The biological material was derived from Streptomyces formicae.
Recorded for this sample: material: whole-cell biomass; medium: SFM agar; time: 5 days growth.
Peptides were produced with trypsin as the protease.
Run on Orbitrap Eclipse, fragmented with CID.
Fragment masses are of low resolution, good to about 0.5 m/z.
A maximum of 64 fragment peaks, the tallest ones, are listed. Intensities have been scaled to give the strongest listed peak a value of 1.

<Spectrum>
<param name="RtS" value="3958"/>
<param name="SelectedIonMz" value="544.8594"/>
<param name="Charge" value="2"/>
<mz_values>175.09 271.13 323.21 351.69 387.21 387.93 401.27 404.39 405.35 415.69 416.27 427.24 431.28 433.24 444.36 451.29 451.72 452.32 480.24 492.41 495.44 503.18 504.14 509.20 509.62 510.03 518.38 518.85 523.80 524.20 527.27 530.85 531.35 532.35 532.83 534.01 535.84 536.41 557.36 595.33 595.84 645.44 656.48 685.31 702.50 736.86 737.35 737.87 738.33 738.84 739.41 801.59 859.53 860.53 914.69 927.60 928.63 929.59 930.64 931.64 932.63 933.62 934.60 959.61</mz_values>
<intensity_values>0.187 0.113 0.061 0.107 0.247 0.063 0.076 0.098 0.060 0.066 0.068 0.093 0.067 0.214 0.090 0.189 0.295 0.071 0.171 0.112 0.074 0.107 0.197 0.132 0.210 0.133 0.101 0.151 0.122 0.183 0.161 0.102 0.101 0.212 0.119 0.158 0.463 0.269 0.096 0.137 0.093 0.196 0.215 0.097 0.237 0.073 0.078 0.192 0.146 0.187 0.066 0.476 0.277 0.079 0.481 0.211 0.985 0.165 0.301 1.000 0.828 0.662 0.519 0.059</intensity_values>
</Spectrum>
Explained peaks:
- y1, 175.09
- y3, 387.21
- y4, 444.36
- y5, 557.36
- y6, 656.48
- b1, 433.24
- b2, 532.35
- b3, 645.44
- b4, 702.50
- b5, 801.59
- b6, 914.69
- y4-NH3, 427.24
- precursor-H2O 2+, 535.84
Leading candidate: (tmtpro)-QVIGVLR
Estimated confidence: near certain, 99%
Other possibilities: n/a
Modifications: a TMTpro tag on the N-terminus
Precursor mass error: +0.4 ppm
Matched intensity: 24%
Backbone bonds with an ion: 6 of 6
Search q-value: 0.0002
Protein's organism: Streptomyces formicae
Order not fixed by the main ion series: none